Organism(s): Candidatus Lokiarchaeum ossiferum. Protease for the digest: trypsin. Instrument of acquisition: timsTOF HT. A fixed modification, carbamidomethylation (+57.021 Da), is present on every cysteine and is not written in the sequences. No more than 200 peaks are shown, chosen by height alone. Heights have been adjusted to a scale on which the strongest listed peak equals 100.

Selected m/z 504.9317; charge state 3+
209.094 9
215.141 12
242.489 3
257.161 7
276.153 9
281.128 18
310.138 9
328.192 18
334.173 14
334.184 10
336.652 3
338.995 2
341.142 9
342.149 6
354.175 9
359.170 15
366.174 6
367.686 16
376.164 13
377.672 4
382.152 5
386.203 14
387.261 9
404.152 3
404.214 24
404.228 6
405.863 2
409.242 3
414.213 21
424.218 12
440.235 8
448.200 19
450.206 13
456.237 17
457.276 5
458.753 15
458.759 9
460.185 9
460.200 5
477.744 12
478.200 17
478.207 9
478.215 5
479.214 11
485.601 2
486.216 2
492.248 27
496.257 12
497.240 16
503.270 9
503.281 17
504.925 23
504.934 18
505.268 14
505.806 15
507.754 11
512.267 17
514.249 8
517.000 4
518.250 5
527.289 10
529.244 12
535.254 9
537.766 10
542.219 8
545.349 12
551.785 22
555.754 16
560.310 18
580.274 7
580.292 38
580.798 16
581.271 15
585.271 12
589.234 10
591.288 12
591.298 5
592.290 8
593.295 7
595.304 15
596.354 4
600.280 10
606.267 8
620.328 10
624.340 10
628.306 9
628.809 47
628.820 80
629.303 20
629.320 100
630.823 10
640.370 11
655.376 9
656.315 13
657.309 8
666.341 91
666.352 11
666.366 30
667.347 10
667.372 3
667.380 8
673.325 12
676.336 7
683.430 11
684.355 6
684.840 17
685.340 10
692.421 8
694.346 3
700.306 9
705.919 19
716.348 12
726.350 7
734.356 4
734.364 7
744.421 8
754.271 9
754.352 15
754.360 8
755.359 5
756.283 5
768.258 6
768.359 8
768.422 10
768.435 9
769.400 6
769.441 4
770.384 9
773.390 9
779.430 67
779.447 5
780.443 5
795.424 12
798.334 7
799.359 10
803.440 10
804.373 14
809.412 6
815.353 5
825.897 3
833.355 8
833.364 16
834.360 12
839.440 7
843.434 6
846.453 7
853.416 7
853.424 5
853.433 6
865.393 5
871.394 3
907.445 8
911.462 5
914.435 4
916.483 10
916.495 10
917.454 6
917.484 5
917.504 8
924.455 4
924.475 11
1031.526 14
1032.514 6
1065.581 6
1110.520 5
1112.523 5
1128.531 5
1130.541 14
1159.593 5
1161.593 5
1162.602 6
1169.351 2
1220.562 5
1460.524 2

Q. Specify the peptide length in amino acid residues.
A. Residue count: 14.

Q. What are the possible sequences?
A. KQPGADHIYVAGEK - very strong, 99%

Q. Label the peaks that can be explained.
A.
- b2, 257.161
- y2, 276.153
- int. QPGA, 354.175
- b7-17^2, 359.170
- int. DHI, 366.174
- b7^2, 367.686
- y4-18, 386.203
- y4, 404.214
- int. HIY, 414.213
- b8^2, 424.218
- y8^2, 458.753
- int. PGADH, 478.207
- b9-17^2, 497.240
- y5, 503.281
- p^3, 504.934
- p^3 13C, 505.268
- y9-17^2, 507.754
- int. DHIY, 529.244
- y10^2, 551.785
- b6-17, 580.274
- y11^2, 580.292
- y11^2 13C, 580.798
- int. PGADHI, 591.288
- int. PGADHI 13C, 592.290
- y12^2, 628.820
- y12^2 13C, 629.320
- y6, 666.341
- y6 13C, 667.347
- b7-18, 716.348
- b7, 734.356
- y7, 779.430
- y8, 916.483
- y8 13C, 917.484
- y9, 1031.526
- y11, 1159.593
- b11-18, 1162.602